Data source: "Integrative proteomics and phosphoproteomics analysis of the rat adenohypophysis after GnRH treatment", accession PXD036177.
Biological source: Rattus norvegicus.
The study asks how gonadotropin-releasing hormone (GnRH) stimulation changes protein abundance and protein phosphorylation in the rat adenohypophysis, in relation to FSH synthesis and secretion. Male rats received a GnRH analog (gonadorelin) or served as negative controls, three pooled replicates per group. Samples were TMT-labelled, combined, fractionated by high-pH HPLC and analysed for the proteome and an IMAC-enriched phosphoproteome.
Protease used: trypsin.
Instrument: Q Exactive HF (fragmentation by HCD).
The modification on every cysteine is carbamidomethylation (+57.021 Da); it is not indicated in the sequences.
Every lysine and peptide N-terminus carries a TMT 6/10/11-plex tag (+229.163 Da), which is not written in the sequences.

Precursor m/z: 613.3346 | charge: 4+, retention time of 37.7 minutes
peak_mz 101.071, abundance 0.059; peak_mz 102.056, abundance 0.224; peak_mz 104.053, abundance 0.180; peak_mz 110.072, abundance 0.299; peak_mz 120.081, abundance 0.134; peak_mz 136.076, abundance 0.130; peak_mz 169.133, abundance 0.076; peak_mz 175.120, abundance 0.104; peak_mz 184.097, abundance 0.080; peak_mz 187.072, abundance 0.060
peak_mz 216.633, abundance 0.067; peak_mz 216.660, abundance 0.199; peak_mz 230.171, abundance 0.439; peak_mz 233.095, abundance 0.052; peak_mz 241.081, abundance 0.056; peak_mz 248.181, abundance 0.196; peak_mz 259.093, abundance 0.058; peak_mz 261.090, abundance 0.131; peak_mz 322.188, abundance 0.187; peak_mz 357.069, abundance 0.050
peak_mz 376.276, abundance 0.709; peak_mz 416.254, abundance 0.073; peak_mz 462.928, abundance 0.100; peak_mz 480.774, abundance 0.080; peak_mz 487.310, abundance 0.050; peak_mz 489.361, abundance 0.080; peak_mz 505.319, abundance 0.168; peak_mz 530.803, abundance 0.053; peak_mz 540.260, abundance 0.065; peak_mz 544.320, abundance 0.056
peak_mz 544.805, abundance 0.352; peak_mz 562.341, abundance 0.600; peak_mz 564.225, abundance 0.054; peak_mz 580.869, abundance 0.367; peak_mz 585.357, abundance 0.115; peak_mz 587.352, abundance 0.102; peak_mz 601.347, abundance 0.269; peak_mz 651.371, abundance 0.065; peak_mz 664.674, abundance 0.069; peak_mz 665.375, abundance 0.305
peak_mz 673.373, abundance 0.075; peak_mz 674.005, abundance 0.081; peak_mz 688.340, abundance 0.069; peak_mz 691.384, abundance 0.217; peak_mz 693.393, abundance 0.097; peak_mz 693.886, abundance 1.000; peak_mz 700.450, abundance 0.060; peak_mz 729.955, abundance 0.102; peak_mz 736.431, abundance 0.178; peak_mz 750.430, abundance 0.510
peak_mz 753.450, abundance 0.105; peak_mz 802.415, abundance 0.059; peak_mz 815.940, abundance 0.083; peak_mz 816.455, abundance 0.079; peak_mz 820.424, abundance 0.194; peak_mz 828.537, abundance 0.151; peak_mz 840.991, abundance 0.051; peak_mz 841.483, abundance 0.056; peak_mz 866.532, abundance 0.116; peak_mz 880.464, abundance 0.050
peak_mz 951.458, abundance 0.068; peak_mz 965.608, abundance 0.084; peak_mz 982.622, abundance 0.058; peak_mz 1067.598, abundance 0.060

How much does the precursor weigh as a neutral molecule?
The neutral mass is 2449.309 Da, from (m/z − 1.00728) × 4.

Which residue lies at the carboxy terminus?
Lysine (K)

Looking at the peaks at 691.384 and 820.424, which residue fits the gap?
Measured gap 129.040 versus residue mass 129.043: a match to glutamate (E).

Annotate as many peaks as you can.
101.071 = imm. Q, 102.056 = imm. E, 104.053 = imm. M, 187.072 = int(EG), 230.171 = whole tag, 233.095 = int(ME-CO), 241.081 = int(EE-H2O), 259.093 = int(EE), 261.090 = int(ME), 376.276 = y1, 416.254 = b3^2+, 480.774 = b4^2+, 487.310 = y2-H2O, 505.319 = y2, 544.805 = b5^2+, 562.341 = y3, 601.347 = b6^2+, 665.375 = b7^2+, 673.373 = y4-H2O, 691.384 = y4, 693.886 = b8^2+, 750.430 = b9^2+, 802.415 = y5-H2O, 820.424 = y5, 880.464 = b11^2+, 951.458 = y6

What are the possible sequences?
EKDEQIQGLMEEGEK
Est. probability: 99%